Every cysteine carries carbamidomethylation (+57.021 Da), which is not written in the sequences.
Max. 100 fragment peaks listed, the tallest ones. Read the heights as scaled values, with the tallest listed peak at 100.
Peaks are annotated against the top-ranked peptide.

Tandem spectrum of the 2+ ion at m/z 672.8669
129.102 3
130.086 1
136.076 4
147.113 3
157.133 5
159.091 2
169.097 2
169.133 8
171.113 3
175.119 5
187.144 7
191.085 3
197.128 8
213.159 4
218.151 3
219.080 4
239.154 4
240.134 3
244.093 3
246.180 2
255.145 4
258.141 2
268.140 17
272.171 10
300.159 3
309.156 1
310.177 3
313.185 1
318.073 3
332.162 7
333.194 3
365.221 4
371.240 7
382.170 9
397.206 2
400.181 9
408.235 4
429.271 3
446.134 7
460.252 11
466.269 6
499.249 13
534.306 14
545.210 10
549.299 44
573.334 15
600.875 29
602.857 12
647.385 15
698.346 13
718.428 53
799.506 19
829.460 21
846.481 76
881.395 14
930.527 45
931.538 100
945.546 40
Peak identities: 175.119 (y1 +R) | 272.171 (y2 +P) | 371.240 (y3 +V) | 534.306 (y4 +Y) | 647.385 (y5 +L) | 718.428 (y6 +A) | 846.481 (y7 +Q) | 945.546 (y8 +V) | 400.181 (b4) | 499.249 (b5 +V) | 698.346 (b7 +QA) | 255.145 (y2-NH3) | 829.460 (y7-NH3) | 382.170 (b4-H2O) | 258.141 (a3) | 169.133 (internal VP-CO) | 197.128 (internal VP) | 313.185 (internal QAL) | 136.076 (imm. Y)
Best match: [+27.9949]-VGTNVQALYVPR, fair, 65%

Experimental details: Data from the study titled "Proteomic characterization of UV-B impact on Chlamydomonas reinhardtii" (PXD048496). Sample origin: Chlamydomonas reinhardtii. Sample conditions: material: cells, membrane-enriched pellet; treatment: UV-B; time: 16 h; medium: High Salt Medium. Proteins were proteolysed with trypsin. MS/MS acquired on Q Exactive HF.